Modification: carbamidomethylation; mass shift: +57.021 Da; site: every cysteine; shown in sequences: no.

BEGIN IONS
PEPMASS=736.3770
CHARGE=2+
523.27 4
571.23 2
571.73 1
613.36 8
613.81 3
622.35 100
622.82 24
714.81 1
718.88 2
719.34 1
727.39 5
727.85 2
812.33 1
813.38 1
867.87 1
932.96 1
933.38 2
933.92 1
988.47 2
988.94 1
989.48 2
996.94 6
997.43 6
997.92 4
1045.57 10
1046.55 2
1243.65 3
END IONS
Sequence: DIPTPDESMVVIR
Certainty: weak
Annotated peaks: y9 1045.57; y9^2+ 523.27; y11 1243.65; y11^2+ 622.35; y11-H2O^2+ 613.36; prec-H2O^2+ 727.39; y9 13C 1046.55

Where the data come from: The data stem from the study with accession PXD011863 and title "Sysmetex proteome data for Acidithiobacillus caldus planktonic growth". The sample was taken from Acidithiobacillus caldus. Recorded for this sample: material: planktonic cells. For digestion, trypsin was used. Instrument: LTQ Orbitrap Elite. Fragment masses are of low resolution, good to about 0.5 m/z.